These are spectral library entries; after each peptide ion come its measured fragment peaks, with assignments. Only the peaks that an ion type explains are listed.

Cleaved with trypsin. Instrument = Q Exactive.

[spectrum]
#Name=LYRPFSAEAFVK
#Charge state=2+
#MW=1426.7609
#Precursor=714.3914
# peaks
(102.056,141) = immonium E
(112.087,39) = immonium R-NH3
(120.081,999) = immonium F
(129.103,442) = y1-H2O+
(130.087,346) = y1-NH3+
(136.076,266) = immonium Y
(147.113,484) = y1+
(191.119,30) = int AF-CO
(201.088,27) = int AE
(219.114,28) = int AF
(229.155,20) = y2-NH3+
(246.181,157) = y2+
(393.250,33) = y3+
(433.255,116) = b3+
(464.287,37) = y4+
(482.748,111) = b8++
(518.270,23) = b9++
(532.238,26) = int PFSAE
(603.276,24) = int PFSAEA
(764.410,21) = b6+
(835.445,185) = b7+
(964.493,546) = b8+
(1007.538,251) = a9+
(1035.525,572) = b9+
(1154.603,659) = a10+
(1182.608,218) = b10+
Assignment confidence: very high, 99%

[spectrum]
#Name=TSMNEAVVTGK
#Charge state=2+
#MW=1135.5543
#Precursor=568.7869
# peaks
(104.054,871) = immonium M
(129.103,306) = y1-H2O+
(130.087,147) = y1-NH3+
(147.114,211) = y1+
(161.093,719) = a2+
(171.077,292) = b2-H2O+
(171.113,47) = int AV
(186.124,85) = y2-H2O+
(189.087,494) = b2+
(201.087,48) = int EA
(201.124,54) = int VT
(204.135,519) = y2+
(216.098,47) = int NE-CO
(226.083,85) = int NE-H2O
(244.094,271) = int NE
(246.092,120) = int MN
(282.144,46) = int EAV-H2O
(287.173,86) = y3-H2O+
(300.158,53) = int EAV
(302.119,108) = b3-H2O+
(305.183,999) = y3+
(315.131,516) = int NEA
(375.134,57) = int MNE
(386.244,58) = y4-H2O+
(404.252,700) = y4+
(414.197,173) = int NEAV
(446.172,132) = int MNEA
(503.322,215) = y5+
(574.359,265) = y6+
(703.394,179) = y7+
(817.450,207) = y8+
(948.478,157) = y9+
Assignment confidence: very high, 99%

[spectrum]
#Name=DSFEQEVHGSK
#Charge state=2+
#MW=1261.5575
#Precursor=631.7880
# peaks
(101.071,20) = immonium Q
(110.072,153) = immonium H
(120.081,999) = immonium F
(129.103,65) = y1-H2O+
(130.087,37) = y1-NH3+
(147.113,71) = y1+
(175.072,129) = a2+
(185.056,22) = b2-H2O+
(195.089,77) = int HG
(203.067,78) = b2+
(207.114,77) = int SF-CO
(234.145,39) = y2+
(235.109,27) = int SF
(237.135,26) = int VH
(240.099,54) = int EQ-H2O
(249.124,73) = int FE-CO
(255.147,14) = y5-H2O++
(258.107,41) = int EQ
(277.119,69) = int FE
(282.121,27) = int HGS
(291.167,165) = y3+
(294.156,20) = int VHG
(332.125,96) = b3-H2O+
(348.168,16) = int EVH-H2O
(350.139,18) = b3+
(366.179,25) = int EVH
(369.144,25) = int EQE-H2O
(384.191,17) = y7-NH3++
(387.155,11) = int EQE
(405.181,18) = int FEQ
(410.216,53) = y4-H2O+
(428.227,255) = y4+
(527.295,94) = y5+
(656.339,82) = y6+
(766.389,34) = y7-H2O+
(767.372,130) = y7-NH3+
(784.397,100) = y7+
(895.427,97) = y8-H2O+
(913.437,142) = y8+
(1060.514,33) = y9+
Assignment confidence: very high, 99%

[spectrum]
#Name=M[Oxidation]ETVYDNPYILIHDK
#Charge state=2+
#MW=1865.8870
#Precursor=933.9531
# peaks
(110.072,370) = immonium H
(129.103,84) = y1-H2O+
(130.086,77) = y1-NH3+
(136.076,341) = immonium Y
(147.113,134) = y1+
(173.129,128) = int TV-CO
(201.124,70) = int TV
(213.087,330) = b2-CH4SO+
(233.128,139) = int PY-CO
(249.091,329) = a2+
(251.151,146) = int IH
(253.093,442) = int HD
(259.075,464) = b2-H2O+
(261.125,190) = int PY
(262.141,236) = y2+
(277.086,999) = b2+
(314.135,223) = b3-CH4SO+
(360.122,894) = b3-H2O+
(364.234,43) = int LIH
(366.177,42) = int IHD
(374.209,302) = int PYI
(375.166,70) = int NPY
(378.134,398) = b3+
(381.189,89) = y3-H2O+
(393.142,42) = int YDN
(399.200,870) = y3+
(459.193,205) = b4-H2O+
(477.199,46) = b4+
(479.261,42) = int LIHD
(487.290,204) = int PYIL
(490.195,139) = int YDNP
(512.285,422) = y4+
(600.376,86) = int PYILI
(625.367,482) = y5+
(738.453,135) = y6+
(998.578,437) = y8+
(1112.611,50) = y9+
(1227.643,148) = y10+
(1390.695,370) = y11+
Assignment confidence: very high, 99%